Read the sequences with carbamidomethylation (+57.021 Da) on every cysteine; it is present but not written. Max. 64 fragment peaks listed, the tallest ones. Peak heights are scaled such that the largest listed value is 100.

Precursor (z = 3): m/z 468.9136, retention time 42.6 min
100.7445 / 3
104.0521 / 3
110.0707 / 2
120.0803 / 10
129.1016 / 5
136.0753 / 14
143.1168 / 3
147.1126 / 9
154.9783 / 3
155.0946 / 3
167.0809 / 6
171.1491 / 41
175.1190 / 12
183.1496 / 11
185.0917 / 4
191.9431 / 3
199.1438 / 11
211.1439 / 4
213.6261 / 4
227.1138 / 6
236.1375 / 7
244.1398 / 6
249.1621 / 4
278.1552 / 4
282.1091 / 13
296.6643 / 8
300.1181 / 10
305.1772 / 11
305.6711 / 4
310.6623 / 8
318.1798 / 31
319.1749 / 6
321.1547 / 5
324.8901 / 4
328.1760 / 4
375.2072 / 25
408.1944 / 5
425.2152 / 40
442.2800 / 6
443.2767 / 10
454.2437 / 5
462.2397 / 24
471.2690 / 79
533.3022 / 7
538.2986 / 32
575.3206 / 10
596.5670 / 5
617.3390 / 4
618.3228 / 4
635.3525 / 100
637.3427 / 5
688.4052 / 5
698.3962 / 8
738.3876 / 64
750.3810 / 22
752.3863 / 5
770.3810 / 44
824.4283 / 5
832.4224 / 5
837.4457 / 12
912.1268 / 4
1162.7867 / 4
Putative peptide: SRLNPSDPLSYR
Assignment confidence: very strong, 99%
Modifications: none | Elemental formula: C60H97N19O20 | Mass error: +2.3 ppm | Share of listed intensity explained: 58% | Bonds covered: 7 of 11 | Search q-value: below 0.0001 | Protein: Uncharacterized protein (TGME49_217510, S8G8Y2) | Position in protein: 252-263 | Observed mass: 1403.719 Da
Fragment ions: 175.1190 = y1, 425.2152 = y3, 538.2986 = y4, 635.3525 = y5, 318.1798 = y5++, 750.3810 = y6, 244.1398 = b2, 471.2690 = b4, 236.1375 = b4++, 770.3810 = b7, 321.1547 = y2-NH3, 617.3390 = y5-H2O, 618.3228 = y5-NH3, 227.1138 = b2-NH3, 454.2437 = b4-NH3, 637.3427 = b6-H2O, 319.1749 = b6-H2O++, 443.2767 = a4, 167.0809 = int PS-H2O, 183.1496 = int PL-CO, 185.0917 = int PS, 211.1439 = int PL, 282.1091 = int PSD-H2O, 300.1181 = int PSD, 136.0753 = imm. Y
Probable second peptide in the scan: VVYISPMK, charge 2, m/z 468.76; its peaks: 147.1126 = y1, 199.1438 = b2, 278.1552 = y2, 375.2072 = y3, 462.2397 = y4, 575.3206 = y5, 738.3876 = y6

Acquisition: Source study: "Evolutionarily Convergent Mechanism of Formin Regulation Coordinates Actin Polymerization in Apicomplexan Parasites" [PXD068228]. The sample derives from Toxoplasma gondii ME49. Recorded for this sample: strain: ME49; extract: in-gel tryptic digest. Enzyme used for proteolysis: trypsin. The instrument in this experiment was Orbitrap Eclipse.